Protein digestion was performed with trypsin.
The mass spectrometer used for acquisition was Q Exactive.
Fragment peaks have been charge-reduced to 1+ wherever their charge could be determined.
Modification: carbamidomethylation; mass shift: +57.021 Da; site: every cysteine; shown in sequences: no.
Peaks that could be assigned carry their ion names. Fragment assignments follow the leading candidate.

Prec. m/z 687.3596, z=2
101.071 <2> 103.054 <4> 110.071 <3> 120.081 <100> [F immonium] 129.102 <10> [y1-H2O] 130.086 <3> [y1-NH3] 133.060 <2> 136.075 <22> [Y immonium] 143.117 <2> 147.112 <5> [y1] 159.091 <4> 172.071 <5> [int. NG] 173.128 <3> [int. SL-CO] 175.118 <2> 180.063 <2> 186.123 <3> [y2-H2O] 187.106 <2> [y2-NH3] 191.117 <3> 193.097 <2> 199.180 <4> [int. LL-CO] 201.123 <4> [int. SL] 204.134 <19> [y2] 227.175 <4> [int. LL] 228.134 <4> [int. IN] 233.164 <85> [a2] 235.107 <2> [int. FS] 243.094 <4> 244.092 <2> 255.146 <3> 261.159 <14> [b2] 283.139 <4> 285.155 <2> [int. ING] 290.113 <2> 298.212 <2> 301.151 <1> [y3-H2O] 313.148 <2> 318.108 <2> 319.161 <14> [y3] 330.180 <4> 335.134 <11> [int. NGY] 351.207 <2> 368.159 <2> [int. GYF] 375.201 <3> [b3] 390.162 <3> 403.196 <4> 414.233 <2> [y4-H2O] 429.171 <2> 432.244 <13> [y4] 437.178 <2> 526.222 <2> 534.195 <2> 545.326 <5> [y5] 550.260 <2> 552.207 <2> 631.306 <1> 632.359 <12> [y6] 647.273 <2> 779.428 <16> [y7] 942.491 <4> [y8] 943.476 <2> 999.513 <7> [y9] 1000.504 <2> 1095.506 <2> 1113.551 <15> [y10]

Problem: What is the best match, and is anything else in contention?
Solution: FINGYFSLLDGK (secure, 99%)

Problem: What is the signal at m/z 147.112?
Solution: At m/z 147.112: y1, corresponding to the last residue (K), charge 1+.